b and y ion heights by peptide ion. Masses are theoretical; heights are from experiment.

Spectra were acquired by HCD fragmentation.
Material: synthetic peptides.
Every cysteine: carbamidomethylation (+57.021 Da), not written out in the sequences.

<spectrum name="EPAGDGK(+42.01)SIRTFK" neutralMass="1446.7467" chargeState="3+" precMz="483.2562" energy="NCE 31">
<mz>147.11 276.17 294.18 376.23 395.23 461.28 489.79 547.30 551.33 575.81 611.33 659.86 664.41 751.45 921.55 978.57</mz>
<height>17 1 6 5 5 9 82 43 14 100 100 7 8 44 3 6</height>
<ann>"y1" "y4^2" "y2" "y6^2" "y3" "y7^2" "y8^2" "y9^2" "y4" "y10^2" "y11^2" "y12^2" "y5" "y6" "y7" "y8"</ann>
</spectrum>

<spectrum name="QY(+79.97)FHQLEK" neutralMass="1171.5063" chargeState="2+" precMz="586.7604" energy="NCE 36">
<mz>147.11 259.15 276.16 327.68 328.62 372.10 389.24 392.64 401.22 517.30 519.16 522.73 654.36 656.22 784.28 801.43 1026.41 1044.46</mz>
<height>100 2 51 9 12 24 39 3 3 42 7 3 40 85 10 27 7 9</height>
<ann>"y1" "y4^2" "y2" "y5^2" "b4^2" "b2" "y3" "b5^2" "y6^2" "y4" "b3" "y7^2" "y5" "b4" "b5" "y6" "b7" "y7"</ann>
</spectrum>

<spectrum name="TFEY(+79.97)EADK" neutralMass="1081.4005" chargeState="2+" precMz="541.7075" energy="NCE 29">
<mz>147.11 249.12 262.14 333.18 378.17 417.65 462.22 491.18 705.25 834.29 936.30 981.36</mz>
<height>51 36 9 11 2 2 9 39 38 100 12 20</height>
<ann>"y1" "b2" "y2" "y3" "b3" "y6^2" "y4" "y7^2" "y5" "y6" "b7" "y7"</ann>
</spectrum>

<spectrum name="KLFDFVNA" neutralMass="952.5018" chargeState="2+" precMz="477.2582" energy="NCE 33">
<mz>204.10 242.19 303.17 389.25 450.23 504.28 651.35 750.42 864.46</mz>
<height>45 8 2 18 2 40 100 31 5</height>
<ann>"y2" "b2" "y3" "b3" "y4" "b4" "b5" "b6" "b7"</ann>
</spectrum>